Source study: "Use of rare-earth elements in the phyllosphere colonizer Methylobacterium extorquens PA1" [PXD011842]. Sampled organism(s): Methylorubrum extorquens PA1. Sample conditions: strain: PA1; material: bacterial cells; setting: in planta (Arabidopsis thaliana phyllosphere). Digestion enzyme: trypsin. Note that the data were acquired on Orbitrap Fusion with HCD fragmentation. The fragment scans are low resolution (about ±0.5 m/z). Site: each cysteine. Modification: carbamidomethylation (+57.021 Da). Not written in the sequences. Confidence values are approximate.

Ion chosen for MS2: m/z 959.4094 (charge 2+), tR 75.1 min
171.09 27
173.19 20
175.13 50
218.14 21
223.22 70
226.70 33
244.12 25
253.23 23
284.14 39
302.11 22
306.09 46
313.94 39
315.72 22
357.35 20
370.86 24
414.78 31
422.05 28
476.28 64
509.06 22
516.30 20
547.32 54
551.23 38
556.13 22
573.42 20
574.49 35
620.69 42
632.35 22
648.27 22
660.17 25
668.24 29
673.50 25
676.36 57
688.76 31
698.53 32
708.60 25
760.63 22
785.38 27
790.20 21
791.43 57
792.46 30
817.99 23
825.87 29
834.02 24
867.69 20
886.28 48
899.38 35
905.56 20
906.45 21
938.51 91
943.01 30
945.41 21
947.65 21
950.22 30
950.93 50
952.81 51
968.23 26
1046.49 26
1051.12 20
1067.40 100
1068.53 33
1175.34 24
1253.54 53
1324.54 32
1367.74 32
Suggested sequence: SYGNENWEFDEAGLMR (0.99)
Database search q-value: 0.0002
Interpreted peaks:
171.09 27 ?
173.19 20 ?
175.13 50 y1
218.14 21 ?
223.22 70 a2
226.70 33 ?
244.12 25 ?
253.23 23 ?
284.14 39 ?
302.11 22 ?
306.09 46 y2
313.94 39 ?
315.72 22 ?
357.35 20 ?
370.86 24 ?
414.78 31 ?
422.05 28 b4
476.28 64 y4
509.06 22 ?
516.30 20 ?
547.32 54 y5
551.23 38 b5
556.13 22 ?
573.42 20 ?
574.49 35 ?
620.69 42 ?
632.35 22 ?
648.27 22 b6-NH3
660.17 25 ?
668.24 29 ?
673.50 25 ?
676.36 57 y6
688.76 31 ?
698.53 32 ?
708.60 25 ?
760.63 22 ?
785.38 27 ?
790.20 21 ?
791.43 57 y7
792.46 30 y7 iso1
817.99 23 ?
825.87 29 ?
834.02 24 ?
867.69 20 ?
886.28 48 ?
899.38 35 ?
905.56 20 ?
906.45 21 ?
938.51 91 y8
943.01 30 ?
945.41 21 ?
947.65 21 ?
950.22 30 prec-H2O(2+)
950.93 50 ?
952.81 51 ?
968.23 26 ?
1046.49 26 ?
1051.12 20 ?
1067.40 100 y9
1068.53 33 y9 iso1
1175.34 24 ?
1253.54 53 y10
1324.54 32 ?
1367.74 32 y11